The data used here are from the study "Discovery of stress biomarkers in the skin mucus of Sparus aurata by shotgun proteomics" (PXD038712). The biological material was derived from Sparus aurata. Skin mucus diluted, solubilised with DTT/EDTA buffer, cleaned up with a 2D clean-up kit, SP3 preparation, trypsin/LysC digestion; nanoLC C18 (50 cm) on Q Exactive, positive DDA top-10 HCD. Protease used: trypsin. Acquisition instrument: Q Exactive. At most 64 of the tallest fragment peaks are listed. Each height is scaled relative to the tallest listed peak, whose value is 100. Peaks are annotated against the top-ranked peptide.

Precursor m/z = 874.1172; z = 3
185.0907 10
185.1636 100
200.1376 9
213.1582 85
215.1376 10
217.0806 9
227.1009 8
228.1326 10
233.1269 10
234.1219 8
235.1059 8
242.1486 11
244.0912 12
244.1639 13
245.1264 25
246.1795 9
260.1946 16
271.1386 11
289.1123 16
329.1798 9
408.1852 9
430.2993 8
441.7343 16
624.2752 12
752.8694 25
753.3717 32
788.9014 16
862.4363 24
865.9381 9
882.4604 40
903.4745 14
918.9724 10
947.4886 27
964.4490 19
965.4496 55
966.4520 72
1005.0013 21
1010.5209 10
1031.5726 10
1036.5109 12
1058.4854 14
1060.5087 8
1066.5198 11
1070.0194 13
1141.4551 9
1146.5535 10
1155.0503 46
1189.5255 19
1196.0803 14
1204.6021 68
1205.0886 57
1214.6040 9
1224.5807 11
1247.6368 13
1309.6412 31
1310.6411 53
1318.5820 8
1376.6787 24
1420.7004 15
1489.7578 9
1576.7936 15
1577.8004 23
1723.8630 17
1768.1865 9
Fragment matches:
  260.1946 y2 +LK
  430.2993 y4 +GI
  903.4745 y8
  1031.5726 y9 +K
  1247.6368 y11 +TD
  1376.6787 y12 +E
  1489.7578 y13 +I
  1576.7936 y14 +S
  788.9014 y14 2+
  1723.8630 y15 +F
  862.4363 y15 2+
  918.9724 y16 2+ +L
  947.4886 y17 2+ +G
  1005.0013 y18 2+ +D
  1155.0503 y21 2+ +GNE
  213.1582 b2 +IV
  1060.5087 y19-H2O 2+
  1196.0803 y22-NH3 2+
  185.1636 a2
  217.0806 internal TD
  235.1059 internal FS
  244.0912 internal NE
  271.1386 internal VGN
  1577.8004 y14 isotope
Sequence: IVVGNEDGLFSIETDKETNEGILK
Conf.: high, 99%
Also possible: none found
Theoretical neutral mass: 2619.3279 Da | Precursor error: +0.7 ppm | Cleavages seen: 14 of 23 | Protein's organism: Sparus aurata | Neutral mass: 2619.330 Da